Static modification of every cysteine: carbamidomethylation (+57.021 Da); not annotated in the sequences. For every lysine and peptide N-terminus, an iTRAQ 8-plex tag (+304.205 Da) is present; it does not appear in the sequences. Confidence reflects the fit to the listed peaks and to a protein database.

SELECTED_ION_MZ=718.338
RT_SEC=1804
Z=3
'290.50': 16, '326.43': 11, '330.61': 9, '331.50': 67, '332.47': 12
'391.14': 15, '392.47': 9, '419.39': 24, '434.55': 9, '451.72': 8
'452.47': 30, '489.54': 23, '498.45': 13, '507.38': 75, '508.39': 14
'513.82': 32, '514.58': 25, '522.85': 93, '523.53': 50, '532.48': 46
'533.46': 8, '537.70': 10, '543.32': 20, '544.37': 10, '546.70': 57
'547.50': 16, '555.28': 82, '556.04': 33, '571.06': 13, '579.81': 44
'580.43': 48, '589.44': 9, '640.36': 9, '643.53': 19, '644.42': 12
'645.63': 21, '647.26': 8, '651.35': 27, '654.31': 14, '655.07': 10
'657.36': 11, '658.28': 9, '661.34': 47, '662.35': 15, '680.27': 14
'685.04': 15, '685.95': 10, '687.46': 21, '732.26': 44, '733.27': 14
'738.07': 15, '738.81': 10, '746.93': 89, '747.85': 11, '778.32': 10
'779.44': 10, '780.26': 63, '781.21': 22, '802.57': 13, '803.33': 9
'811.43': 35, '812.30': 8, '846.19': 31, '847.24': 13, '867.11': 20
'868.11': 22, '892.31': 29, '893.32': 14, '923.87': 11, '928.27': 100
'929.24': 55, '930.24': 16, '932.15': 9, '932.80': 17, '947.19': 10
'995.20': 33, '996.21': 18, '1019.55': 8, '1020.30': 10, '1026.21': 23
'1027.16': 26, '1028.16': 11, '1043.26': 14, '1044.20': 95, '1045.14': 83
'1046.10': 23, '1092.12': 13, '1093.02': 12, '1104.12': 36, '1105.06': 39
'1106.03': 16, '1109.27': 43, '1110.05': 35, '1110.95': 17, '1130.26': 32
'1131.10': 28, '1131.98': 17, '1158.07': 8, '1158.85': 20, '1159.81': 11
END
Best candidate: M(ox)QAESQNPTNAELEDR [high, 99%]
Mods: oxidation on M1 | Chemical formula: C79[13C]7H141N26[15N]O35S | Cleavages seen: 10 of 15 | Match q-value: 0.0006 | Protein match: Tankyrase 1 binding protein 1 (Tnks1bp1, D3ZF26) | Measured neutral mass: 2151.992 Da | Order taken from the database: M1-A3, S5-Q6, E14-R16
Ion assignments: 661.34 -> y5 | 732.26 -> y6 | 846.19 -> y7 | 947.19 -> y8 | 1044.20 -> y9 | 522.85 -> y9^2+ | 579.81 -> y10^2+ | 687.46 -> y12^2+ | 651.35 -> b3 | 780.26 -> b4 | 995.20 -> b6 | 1109.27 -> b7 | 654.31 -> b9^2+ | 746.93 -> b11^2+ | 811.43 -> b12^2+ | 868.11 -> b13^2+ | 662.35 -> y5 iso1 | 733.27 -> y6 iso1 | 781.21 -> b4 iso1 | 847.24 -> y7 iso1 | 996.21 -> b6 iso1

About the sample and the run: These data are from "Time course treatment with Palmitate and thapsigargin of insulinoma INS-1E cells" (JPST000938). Organism of origin: Rattus rattus. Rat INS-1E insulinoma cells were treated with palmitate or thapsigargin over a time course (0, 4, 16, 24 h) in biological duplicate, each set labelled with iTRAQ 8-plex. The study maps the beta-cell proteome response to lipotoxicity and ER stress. Conditions of this sample: material: INS-1E insulinoma cells; strain: INS-1E. Digestion was done with trypsin. Fragmentation: CID; instrument: LTQ Orbitrap Velos. Expect fragment mass errors of up to 0.5 m/z.